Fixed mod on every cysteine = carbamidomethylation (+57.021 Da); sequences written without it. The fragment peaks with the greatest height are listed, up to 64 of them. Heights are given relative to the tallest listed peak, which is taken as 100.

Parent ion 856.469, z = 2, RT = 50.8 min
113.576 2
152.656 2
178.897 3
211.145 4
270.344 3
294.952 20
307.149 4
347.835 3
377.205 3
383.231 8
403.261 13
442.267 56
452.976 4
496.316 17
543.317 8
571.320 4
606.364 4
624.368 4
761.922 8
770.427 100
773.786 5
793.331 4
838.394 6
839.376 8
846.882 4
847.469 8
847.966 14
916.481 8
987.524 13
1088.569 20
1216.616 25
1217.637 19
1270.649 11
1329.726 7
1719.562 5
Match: ATPLLQTAEIMTPPTK
Assignment confidence: 99%
Theoretical neutral mass: 1710.9226 Da
Matched intensity: 71%
Source protein: Endothelin receptor type B (EDNRB, P24530)
Location: 36-51
Peaks accounted for: 211.145 PL internal, 383.231 b4, 442.267 y4, 496.316 b5, 543.317 y5, 606.364 b6-H2O, 624.368 b6, 761.922 y14-NH3^2, 770.427 y14^2, 847.469 precursor-H2O^2, 847.966 precursor-NH3^2, 916.481 y8, 987.524 y9, 1088.569 y10, 1216.616 y11, 1329.726 y12

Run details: Sample: Homo sapiens. Digestion protease: trypsin. Fragmentation method: HCD.